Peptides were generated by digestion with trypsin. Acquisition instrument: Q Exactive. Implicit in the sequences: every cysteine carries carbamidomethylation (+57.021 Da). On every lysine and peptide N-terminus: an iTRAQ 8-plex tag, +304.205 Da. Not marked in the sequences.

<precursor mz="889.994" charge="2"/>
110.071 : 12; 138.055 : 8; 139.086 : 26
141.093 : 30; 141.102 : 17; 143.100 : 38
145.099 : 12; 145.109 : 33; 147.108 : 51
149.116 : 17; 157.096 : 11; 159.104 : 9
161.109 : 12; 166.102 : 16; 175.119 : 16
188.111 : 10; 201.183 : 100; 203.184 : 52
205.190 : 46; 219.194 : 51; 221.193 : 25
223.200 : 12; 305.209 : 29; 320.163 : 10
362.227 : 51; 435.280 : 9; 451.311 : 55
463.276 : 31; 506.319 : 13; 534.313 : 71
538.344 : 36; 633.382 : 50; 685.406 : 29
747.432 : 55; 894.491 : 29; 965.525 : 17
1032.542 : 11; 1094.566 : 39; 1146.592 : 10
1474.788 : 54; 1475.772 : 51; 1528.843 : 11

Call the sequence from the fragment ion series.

For precursor m/z 889.994 and charge 2+: neutral mass 1777.973 Da.

Here is the y series, read from the C-terminus and starting from water plus a proton (19.018):
y1 451.311: +432.293 = K(+304.21)
y2 538.344: +87.033 = S
y3 685.406: +147.062 = F
y? 1032.542: +347.136 = an unassigned stretch
y? 1146.592: +114.050 = N
What remains between the final y ion and the whole peptide (MH+)? 632.39 = an unassigned stretch

b ladder, starting at 1.007 for a proton, read from the N-terminus:
b1 362.227: +361.220 = G with the terminal +304.21
b2 463.276: +101.049 = T
b3 534.313: +71.037 = A
b4 633.382: +99.069 = V
b5 747.432: +114.050 = N
b6 894.491: +147.059 = F
b7 965.525: +71.034 = A
b8 1094.566: +129.041 = E
Last b ion to MH+ minus water: 666.40 = an unassigned stretch

Match: GTAVNFAEFSK, calculated mass 1777.982 Da.

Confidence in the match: 99%
Labelled peaks: {"451.311": "y1", "538.344": "y2", "685.406": "y3", "1032.542": "y6", "1146.592": "y7", "362.227": "b1", "463.276": "b2", "534.313": "b3", "633.382": "b4", "747.432": "b5", "894.491": "b6", "965.525": "b7", "1094.566": "b8", "435.280": "a2", "506.319": "a3", "305.209": "cleaved tag"}